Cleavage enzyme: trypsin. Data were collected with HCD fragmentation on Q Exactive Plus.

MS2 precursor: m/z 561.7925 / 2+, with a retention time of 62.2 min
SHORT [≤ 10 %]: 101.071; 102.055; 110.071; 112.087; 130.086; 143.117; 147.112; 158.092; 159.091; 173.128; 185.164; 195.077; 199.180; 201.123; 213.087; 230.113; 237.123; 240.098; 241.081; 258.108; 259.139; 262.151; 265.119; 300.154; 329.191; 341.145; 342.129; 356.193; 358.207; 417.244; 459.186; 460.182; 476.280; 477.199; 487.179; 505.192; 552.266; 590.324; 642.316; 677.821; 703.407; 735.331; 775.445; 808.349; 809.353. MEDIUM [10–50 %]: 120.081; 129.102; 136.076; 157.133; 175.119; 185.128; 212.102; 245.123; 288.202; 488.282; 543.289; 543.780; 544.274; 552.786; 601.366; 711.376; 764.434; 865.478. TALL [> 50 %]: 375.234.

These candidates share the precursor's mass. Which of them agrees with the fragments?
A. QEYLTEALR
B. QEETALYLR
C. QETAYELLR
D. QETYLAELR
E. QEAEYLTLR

Selected: D, QETYLAELR.

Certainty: 99%
Marked peaks:
101.07	a1
102.06	imm. E
112.09	imm. R-17
136.08	imm. Y
157.13	int(LA-28)
158.09	y1-17
175.12	y1
185.13	int(LA)
230.11	a2
237.12	int(TY-28)
240.10	b2-18
241.08	b2-17
258.11	b2
265.12	int(TY)
288.20	y2
341.15	b3-18
342.13	b3-17
417.24	y3
488.28	y4
505.19	b4-17
552.79	p-18^2
601.37	y5
764.43	y6
865.48	y7